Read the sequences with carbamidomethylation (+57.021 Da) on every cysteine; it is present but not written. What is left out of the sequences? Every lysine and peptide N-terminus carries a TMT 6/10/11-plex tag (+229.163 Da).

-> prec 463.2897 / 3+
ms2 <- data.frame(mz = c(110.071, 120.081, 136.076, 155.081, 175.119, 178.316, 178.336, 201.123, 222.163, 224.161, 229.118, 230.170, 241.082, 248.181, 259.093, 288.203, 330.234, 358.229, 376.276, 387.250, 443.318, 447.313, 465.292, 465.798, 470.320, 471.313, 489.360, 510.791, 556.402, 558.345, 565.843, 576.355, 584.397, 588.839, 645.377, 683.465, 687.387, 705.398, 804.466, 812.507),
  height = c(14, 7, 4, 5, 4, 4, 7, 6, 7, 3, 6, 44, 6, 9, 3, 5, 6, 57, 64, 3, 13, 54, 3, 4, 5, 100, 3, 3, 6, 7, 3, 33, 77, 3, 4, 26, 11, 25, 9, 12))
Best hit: QIIVEEAK - confident, 99%
Modified residues: only the fixed ones; Molecular formula: C57[13C]8H112N12[15N]2O18; Calculated monoisotopic mass: 1386.8488 Da; Precursor error: -1.1 ppm; Intensity explained: 85%; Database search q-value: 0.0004; Protein match: Cofilin-2 (CFL2, Q9Y281); Position in protein: 46-53; Observed mass: 1386.847 Da
Fragment ions:
VE-CO internal 201.123
y2^2+ 224.161
VE internal 229.118
tag ion 230.170
EE-H2O internal 241.082
EE internal 259.093
a1 330.234
b1 358.229
y1 376.276
a2 443.318
y2 447.313
b2 471.313
a3 556.402
y3-H2O 558.345
y3 576.355
b3 584.397
b4 683.465
y4-H2O 687.387
y4 705.398
y5 804.466
b5 812.507

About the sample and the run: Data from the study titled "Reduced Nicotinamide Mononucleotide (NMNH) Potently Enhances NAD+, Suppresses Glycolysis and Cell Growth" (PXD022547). Organism(s): Homo sapiens. Sample details: material: cultured cells. Protease used: trypsin. Instrument = Orbitrap Fusion Lumos; fragmentation = HCD.